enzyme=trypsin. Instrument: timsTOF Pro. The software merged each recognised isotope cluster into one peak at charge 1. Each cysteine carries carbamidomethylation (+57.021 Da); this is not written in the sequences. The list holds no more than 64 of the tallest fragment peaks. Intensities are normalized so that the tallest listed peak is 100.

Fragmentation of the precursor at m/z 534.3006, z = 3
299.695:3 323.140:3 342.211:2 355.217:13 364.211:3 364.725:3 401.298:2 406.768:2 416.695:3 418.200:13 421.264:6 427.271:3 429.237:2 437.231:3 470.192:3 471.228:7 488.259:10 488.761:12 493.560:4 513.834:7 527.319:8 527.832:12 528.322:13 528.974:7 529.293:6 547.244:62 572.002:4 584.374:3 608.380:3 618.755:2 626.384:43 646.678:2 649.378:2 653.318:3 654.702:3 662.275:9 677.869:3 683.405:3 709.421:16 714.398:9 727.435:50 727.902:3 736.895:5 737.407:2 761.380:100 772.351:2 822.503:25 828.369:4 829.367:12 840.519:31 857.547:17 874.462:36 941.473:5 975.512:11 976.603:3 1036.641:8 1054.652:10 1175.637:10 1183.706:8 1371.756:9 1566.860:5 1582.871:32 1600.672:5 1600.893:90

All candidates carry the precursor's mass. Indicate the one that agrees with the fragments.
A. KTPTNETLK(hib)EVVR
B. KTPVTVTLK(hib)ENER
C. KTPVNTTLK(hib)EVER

Answer: B
Ion matches (b and y): 2 for A, 17 for B and 4 for C.

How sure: 90%
Matched peaks: 355.217: b7-H2O++ | 418.200: y3 | 488.259: y7++ | 527.319: b5 | 527.832: b9++ | 547.244: y4 | 608.380: b6-H2O | 626.384: b6 | 649.378: b11++ | 677.869: y11-NH3++ | 709.421: b7-H2O | 727.435: b7 | 727.902: y12-H2O++ | 736.895: y12++ | 761.380: y5 | 822.503: b8-H2O | 840.519: b8 | 874.462: y6 | 975.512: y7 | 1036.641: b9-H2O | 1054.652: b9 | 1175.637: y9 | 1183.706: b10 | 1371.756: y11 | 1600.893: p